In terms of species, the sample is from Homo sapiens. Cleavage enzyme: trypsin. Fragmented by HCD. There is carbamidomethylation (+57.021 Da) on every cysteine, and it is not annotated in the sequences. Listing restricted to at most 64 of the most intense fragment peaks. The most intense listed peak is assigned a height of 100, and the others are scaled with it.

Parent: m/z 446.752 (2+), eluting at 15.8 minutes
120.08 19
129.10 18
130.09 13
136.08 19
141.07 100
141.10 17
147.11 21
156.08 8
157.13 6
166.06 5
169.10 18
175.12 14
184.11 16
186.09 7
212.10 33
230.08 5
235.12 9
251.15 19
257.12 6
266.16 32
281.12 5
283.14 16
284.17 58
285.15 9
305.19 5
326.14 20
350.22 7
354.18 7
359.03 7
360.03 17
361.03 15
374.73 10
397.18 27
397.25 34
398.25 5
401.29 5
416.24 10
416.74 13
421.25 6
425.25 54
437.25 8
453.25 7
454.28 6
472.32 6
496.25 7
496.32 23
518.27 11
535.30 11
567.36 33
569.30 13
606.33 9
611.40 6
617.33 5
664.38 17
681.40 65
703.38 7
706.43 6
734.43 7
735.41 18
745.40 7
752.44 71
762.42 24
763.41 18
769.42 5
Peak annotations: y1 at 147.11, y2 at 284.17, y3 at 397.25, y4 at 496.32, y5 at 567.36, y6 at 681.40, y7 at 752.44, b1 at 141.07, b2 at 212.10, b3 at 326.14, b4 at 397.18, b5 at 496.25, y1-H2O at 129.10, y1-NH3 at 130.09, y2-H2O at 266.16, y6-NH3 at 664.38, y7-NH3 at 735.41, a2 at 184.11, int AN at 186.09, int LH at 251.15, int ANA at 257.12, int VLH at 350.22, int AVLH at 421.25
Candidate: [Carbamyl]-PANAVLHK (99%)
Explained intensity: 59% | Bonds covered: 7 of 7 | Observed mass: 891.489 Da